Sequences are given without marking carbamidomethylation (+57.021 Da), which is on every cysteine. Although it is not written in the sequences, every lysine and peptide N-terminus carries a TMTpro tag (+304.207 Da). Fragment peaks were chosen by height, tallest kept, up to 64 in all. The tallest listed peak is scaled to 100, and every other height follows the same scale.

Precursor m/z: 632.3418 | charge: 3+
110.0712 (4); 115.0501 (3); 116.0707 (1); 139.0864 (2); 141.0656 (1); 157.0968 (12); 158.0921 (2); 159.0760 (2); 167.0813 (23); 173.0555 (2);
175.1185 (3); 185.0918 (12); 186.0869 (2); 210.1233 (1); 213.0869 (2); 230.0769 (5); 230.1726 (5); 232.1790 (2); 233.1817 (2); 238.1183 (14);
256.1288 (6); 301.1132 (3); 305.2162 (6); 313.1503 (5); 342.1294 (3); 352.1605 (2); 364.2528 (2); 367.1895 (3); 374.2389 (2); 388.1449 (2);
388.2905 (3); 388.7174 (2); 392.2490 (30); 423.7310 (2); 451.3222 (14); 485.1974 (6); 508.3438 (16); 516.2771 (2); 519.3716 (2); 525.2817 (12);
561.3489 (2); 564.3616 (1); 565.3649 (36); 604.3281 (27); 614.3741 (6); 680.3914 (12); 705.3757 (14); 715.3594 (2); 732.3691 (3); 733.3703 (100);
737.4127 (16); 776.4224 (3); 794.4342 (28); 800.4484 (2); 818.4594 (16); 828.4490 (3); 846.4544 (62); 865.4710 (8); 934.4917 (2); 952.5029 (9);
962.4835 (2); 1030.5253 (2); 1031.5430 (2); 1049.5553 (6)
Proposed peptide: SPDELPSAGGDGGK
Est. probability: 99%
PTMs: only the fixed ones; Chemical formula: C68[13C]14H133N17[15N]4O29; Theoretical neutral mass: 1893.9929 Da; Precursor mass error: +5.6 ppm; Cleavages seen: 12 of 13; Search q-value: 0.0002
Identified fragments: 733.3703: b4+, 846.4544: b5+, 565.3649: y3+, 392.2490: b1+, 794.4342: y6+, 604.3281: b3+, 167.0813: internal PS-H2O, 818.4594: a5+, 508.3438: y2+, 737.4127: y5+, 451.3222: y1+, 238.1183: internal PSA-H2O, 705.3757: a4+, 680.3914: y4+, 525.2817: y9++, 157.0968: internal PS-CO, 185.0918: internal PS, 952.5029: y8+, 865.4710: y7+, 485.1974: internal PSAGGD, 256.1288: internal PSA, 305.2162: cleaved tag, 1049.5553: y9+, 313.1503: internal PSAG, 230.0769: internal GGD, 776.4224: y6-H2O+, 301.1132: internal AGGD, 342.1294: internal PDE, 115.0501: internal GG, 828.4490: b5-H2O+, 213.0869: internal PD, 934.4917: y8-H2O+, 388.7174: y6-H2O++, 364.2528: a1+, 516.2771: y9-H2O++, 173.0555: internal GD, 159.0760: internal SA, 1031.5430: y9-H2O+, 715.3594: b4-H2O+, 186.0869: internal AGG, 141.0656: internal SA-H2O

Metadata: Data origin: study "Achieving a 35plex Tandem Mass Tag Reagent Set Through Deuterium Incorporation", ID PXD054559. Source species: Homo sapiens. Sample details: material: cells. The peptides result from digestion with trypsin. The fragmentation method was HCD.